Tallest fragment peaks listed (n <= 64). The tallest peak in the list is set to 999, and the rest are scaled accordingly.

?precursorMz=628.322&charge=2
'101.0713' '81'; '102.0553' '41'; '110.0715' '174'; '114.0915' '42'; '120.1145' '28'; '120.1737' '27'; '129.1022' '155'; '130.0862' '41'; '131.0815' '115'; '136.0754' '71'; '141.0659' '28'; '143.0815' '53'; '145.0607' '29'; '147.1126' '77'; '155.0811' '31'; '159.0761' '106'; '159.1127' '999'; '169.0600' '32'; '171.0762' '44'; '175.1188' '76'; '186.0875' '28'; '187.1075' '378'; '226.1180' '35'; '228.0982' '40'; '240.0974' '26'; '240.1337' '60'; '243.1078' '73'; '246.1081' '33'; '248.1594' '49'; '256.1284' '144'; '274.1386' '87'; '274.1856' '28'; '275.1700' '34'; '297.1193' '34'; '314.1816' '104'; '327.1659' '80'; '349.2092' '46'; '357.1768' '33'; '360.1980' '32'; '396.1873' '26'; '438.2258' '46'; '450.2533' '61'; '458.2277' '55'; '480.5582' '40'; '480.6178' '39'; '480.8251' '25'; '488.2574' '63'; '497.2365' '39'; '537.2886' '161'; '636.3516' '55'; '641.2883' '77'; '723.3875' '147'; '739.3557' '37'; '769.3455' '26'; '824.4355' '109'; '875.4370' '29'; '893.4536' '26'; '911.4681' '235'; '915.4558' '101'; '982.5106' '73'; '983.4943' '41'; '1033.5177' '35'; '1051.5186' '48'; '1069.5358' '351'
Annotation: 129.1022 -> y(1)-H2O; 130.0862 -> y(1)-NH3; 131.0815 -> internal-SA-CO; 141.0659 -> internal-SA-H2O; 147.1126 -> y(1); 159.0761 -> internal-SA; 159.1127 -> a(2); 187.1075 -> b(2); 228.0982 -> internal-SAS-H2O; 246.1081 -> internal-SAS; 248.1594 -> y(2); 256.1284 -> b(3)-H2O; 274.1386 -> b(3); 327.1659 -> b(4)-H2O; 349.2092 -> y(3); 450.2533 -> y(4); 537.2886 -> y(5); 636.3516 -> y(6); 723.3875 -> y(7); 824.4355 -> y(8); 893.4536 -> y(9)-H2O; 911.4681 -> y(9); 982.5106 -> y(10); 1051.5186 -> y(11)-H2O; 1069.5358 -> y(11)
Top candidate: SVSASTSVSTTTK (very strong, 99%)
Calculated monoisotopic mass: 1254.6303 Da
Explained intensity: 66%
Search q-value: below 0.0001

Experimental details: Taxon: Drosophila melanogaster. Protease: trypsin. Fragmentation by HCD; spectra measured on Q Exactive.